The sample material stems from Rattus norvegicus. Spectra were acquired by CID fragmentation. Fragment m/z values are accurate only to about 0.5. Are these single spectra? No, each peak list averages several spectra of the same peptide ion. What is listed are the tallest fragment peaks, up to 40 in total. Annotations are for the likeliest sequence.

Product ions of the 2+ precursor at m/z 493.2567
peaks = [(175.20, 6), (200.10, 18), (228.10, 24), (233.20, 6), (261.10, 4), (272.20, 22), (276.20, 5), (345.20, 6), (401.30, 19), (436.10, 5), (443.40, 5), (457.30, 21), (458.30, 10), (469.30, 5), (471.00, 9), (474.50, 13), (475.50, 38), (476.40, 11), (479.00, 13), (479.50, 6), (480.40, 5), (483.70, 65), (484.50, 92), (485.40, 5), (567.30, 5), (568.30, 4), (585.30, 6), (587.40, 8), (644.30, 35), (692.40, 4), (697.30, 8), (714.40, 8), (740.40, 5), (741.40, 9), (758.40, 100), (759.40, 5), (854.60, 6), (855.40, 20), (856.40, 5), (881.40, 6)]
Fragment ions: {"175.20": "y1 +R", "272.20": "y2 +P", "401.30": "y3 +E", "587.40": "y5 +SV", "644.30": "y6 +G", "758.40": "y7 +N", "228.10": "b2 +NL", "585.30": "b6", "714.40": "b7 +E", "740.40": "y7-H2O", "741.40": "y7-NH3", "854.60": "y8-NH3", "469.30": "b5-NH3", "567.30": "b6-H2O", "697.30": "b7-NH3", "200.10": "a2", "484.50": "precursor-H2O 2+", "759.40": "y7 iso1"}
Possible identities:
1. NLNGSVEPR, probability 0.99
Formula: C40H68N14O15; Calculated monoisotopic mass: 984.4989 Da; Backbone bonds with an ion: 6 of 8; Protein match: Autotaxin (Enpp2, Q64610); Residues: 608-616